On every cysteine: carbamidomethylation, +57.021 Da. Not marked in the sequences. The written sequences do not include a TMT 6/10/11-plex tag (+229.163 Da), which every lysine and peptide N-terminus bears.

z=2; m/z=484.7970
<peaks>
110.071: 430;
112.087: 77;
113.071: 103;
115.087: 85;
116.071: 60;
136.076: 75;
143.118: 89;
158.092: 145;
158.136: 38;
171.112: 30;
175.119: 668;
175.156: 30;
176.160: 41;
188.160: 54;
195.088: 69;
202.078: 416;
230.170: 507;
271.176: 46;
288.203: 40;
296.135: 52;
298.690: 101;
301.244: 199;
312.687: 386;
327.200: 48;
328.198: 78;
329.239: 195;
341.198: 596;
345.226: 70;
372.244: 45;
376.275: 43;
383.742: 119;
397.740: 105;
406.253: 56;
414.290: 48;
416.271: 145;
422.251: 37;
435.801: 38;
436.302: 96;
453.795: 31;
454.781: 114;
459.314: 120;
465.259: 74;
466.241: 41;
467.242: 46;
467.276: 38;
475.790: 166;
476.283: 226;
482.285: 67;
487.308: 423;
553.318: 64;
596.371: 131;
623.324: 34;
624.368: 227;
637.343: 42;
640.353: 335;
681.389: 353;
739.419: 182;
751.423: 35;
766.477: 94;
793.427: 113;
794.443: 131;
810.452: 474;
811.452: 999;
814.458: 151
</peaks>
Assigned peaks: imm(H) at 110.071, imm(R-NH3) at 112.087, internal-GL-CO at 143.118, y1-NH3+ at 158.092, internal-GL at 171.112, y1+ at 175.119, internal-HG at 195.088, tag ion at 230.170, y2-NH3+ at 271.176, y2+ at 288.203, internal-SAH at 296.135, a1+ at 301.244, b4++ at 312.687, y3-NH3+ at 328.198, b1+ at 329.239, b5++ at 341.198, y3+ at 345.226, b6++ at 397.740, b2+ at 416.271, a3+ at 459.314, y4-NH3+ at 465.259, p-H2O++ at 475.790, p-NH3++ at 476.283, y4+ at 482.285, b3+ at 487.308, y5+ at 553.318, a4+ at 596.371, y6-NH3+ at 623.324, b4+ at 624.368, y6+ at 640.353, b5+ at 681.389
Putative peptide: VSAHGLR
Confidence in the match: firm
Modifications: only the fixed ones
Calculated monoisotopic mass: 967.5766 Da
Backbone bonds with an ion: 6 of 6
Measured neutral mass: 967.579 Da
Residues whose order the peaks leave open: none

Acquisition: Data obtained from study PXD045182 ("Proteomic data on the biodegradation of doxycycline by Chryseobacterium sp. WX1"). The sample was obtained from Chryseobacterium sp. P567. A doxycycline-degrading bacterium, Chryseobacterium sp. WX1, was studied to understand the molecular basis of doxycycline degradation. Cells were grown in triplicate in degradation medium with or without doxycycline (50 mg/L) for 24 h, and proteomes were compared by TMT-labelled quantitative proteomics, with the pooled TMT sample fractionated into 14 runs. Proteins were subjected to digestion with trypsin. Fragmentation by HCD; spectra measured on Orbitrap Exploris 480.